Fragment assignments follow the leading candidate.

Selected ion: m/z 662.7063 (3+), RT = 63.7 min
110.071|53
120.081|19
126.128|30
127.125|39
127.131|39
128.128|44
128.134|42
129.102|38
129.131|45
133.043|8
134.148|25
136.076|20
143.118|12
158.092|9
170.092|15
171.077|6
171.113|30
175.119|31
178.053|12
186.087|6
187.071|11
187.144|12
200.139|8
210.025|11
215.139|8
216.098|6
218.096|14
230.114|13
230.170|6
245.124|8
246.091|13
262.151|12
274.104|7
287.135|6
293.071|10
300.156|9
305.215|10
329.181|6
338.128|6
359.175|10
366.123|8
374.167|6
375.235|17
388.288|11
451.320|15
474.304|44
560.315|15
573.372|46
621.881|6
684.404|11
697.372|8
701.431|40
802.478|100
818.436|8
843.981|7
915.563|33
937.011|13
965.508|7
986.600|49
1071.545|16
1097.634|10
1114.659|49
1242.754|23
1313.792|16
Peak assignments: 175.119 = y1 | 262.151 = y2 | 375.235 = y3 | 474.304 = y4 | 573.372 = y5 | 701.431 = y6 | 802.478 = y7 | 915.563 = y8 | 986.600 = y9 | 1114.659 = y10 | 1242.754 = y11 | 621.881 = y11²⁺ | 1313.792 = y12 | 843.981 = y16²⁺ | 937.011 = y18²⁺ | 171.113 = b2 | 300.156 = b3 | 1071.545 = b11 | 158.092 = y1-NH3 | 245.124 = y2-NH3 | 684.404 = y6-NH3 | 1097.634 = y10-NH3 | 143.118 = a2 | 186.087 = NA internal | 187.071 = GE internal | 187.144 = IT-CO internal | 200.139 = AK internal | 215.139 = IT internal | 216.098 = TN internal | 230.114 = TQ internal | 274.104 = GES internal | 287.135 = TNA internal | 329.181 = TQV internal | 374.167 = STNA internal
Proposed sequence: LGESTNAAKQAITQVVISR
Probability: 99%
Modifications: none
Theoretical neutral mass: 1985.0906 Da
Error: +3.3 ppm
Intensity explained: 54%
Bond coverage: 15 of 18
From protein: Sideroflexin-1 (Sfxn1, Q99JR1)
Location: 215-233
Order not fixed by the main ion series: S4-A7

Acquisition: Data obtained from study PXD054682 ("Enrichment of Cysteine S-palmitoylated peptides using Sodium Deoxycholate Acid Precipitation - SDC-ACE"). Species in the dataset: Acyrthosiphon pisum and Mus musculus. The sample: material: tissue membrane protein fraction (pooled TMT mix of six tissues); tmt channels: kidney, heart, brain, liver, brown adipose tissue, white adipose tissue (2 replicates each), tissue mixture; extract: SDC-ACE enriched de-palmitoylated peptides; method: TMTpro labelling, high pH RP fractionation, Orbitrap Exploris 480, HCD; fraction: high pH fraction 03. Digestion enzyme: trypsin. Fragmentation | HCD.